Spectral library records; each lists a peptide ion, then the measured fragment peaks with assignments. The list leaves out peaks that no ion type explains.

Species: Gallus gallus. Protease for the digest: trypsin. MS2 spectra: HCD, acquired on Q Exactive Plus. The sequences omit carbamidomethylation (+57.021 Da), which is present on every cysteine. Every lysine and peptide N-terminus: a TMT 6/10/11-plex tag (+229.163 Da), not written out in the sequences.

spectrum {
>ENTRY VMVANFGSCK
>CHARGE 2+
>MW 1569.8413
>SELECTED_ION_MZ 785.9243
M/Z, height, Ion
120.081, 6, imm. F
230.170, 100, cleaved tag
301.243, 18, a1
329.238, 16, b1
376.273, 26, y1
460.278, 19, b2
536.306, 7, y2
559.346, 13, b3
630.380, 11, b4
680.356, 10, y4
744.422, 10, b5
776.912, 5, prec-H2O^2
777.408, 8, prec-NH3^2
827.420, 7, y5
923.460, 10, y6-H2O
924.447, 5, y6-NH3
941.467, 6, y6
1012.511, 15, y7
1242.614, 15, y9
}
Confidence in the match: 0.99

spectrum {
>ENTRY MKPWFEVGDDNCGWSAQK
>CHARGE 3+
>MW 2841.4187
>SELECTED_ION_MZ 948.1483
M/Z, height, Ion
159.091, 15, imm. W
230.170, 82, cleaved tag
333.214, 8, a1
359.737, 22, b2^2
361.210, 15, b1
376.275, 70, y1
487.307, 24, y2-NH3
501.301, 25, b4^2
504.333, 46, y2
574.838, 30, b5^2
575.371, 39, y3
639.358, 100, b6^2
645.375, 7, y4-NH3
662.401, 97, y4
688.892, 32, b7^2
690.475, 10, a2
717.397, 5, b8^2
718.468, 40, b2
774.918, 36, b9^2
832.427, 38, b10^2
848.480, 20, y5
889.451, 10, b11^2
905.500, 42, y6
942.132, 6, prec-H2O^3
942.468, 15, prec-NH3^3
969.460, 10, b12^2
973.600, 7, a4
997.970, 12, b13^2
998.476, 17, b13^2 13C
1001.594, 7, b4
1065.517, 11, y7
1134.521, 6, b15^2
1148.651, 10, b5
1162.541, 6, y8-NH3
1179.564, 13, y8
1277.716, 17, b6
1294.587, 12, y9
1466.653, 16, y11
}
Confidence in the match: 0.99